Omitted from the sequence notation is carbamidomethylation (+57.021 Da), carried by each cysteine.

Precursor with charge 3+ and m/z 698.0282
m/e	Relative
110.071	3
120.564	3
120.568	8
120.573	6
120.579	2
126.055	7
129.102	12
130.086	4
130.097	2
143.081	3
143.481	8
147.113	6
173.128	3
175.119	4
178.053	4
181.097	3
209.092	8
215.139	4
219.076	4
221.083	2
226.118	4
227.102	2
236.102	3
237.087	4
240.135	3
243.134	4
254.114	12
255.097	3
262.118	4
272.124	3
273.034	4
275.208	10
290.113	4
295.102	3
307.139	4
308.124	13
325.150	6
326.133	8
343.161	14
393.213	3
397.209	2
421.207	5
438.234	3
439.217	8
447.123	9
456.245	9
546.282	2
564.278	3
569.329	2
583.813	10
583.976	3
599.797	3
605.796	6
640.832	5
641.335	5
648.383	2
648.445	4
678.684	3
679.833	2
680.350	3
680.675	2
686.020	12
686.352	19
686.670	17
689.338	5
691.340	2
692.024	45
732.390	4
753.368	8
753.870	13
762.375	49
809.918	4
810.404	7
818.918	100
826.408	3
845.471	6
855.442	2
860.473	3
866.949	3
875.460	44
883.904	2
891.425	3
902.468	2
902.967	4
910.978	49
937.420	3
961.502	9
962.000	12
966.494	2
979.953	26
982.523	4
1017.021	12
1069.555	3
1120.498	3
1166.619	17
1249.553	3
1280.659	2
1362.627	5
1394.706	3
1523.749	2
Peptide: (ac)-QTAIIENNPSHLEQAEKK, moderate
Precursor neutral mass: 2091.063 Da
Assignments:
110.07: H immonium
129.10: y1-18
130.09: y1-17
143.08: a1
147.11: y1
215.14: int. IE-28
243.13: int. IE
254.11: b2-18
255.10: b2-17
272.12: b2
275.21: y2
325.15: b3-18
326.13: b3-17
343.16: b3
438.23: b4-18
439.22: b4-17
456.25: b4
564.28: int. PSHLE
569.33: b5
583.81: y10^2+
583.98: y15^3+
640.83: y11^2+
641.34: y17^3+
689.34: y12-17^2+
692.02: p-18^3+
732.39: y6
753.37: y13-18^2+
753.87: y13-17^2+
762.38: y13^2+
809.92: y14-18^2+
810.40: y14-17^2+
818.92: y14^2+
845.47: y7
866.95: y15-17^2+
875.46: y15^2+
902.47: y16-17^2+
902.97: y16-17^2+ isotope
910.98: y16^2+
961.50: y17^2+
962.00: y17^2+ isotope
982.52: y8
1069.56: y9
1166.62: y10
1280.66: y11
1394.71: y12
1523.75: y13

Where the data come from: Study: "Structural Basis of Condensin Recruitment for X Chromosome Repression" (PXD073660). The sample is from Caenorhabditis elegans. Conditions of this sample: treatment: BS3 cross-linking; dose: 0.5 mM BS3; extract: in-gel trypsin digest of cross-linked bands. Digestion enzyme: trypsin. Instrument of acquisition: Orbitrap Ascend.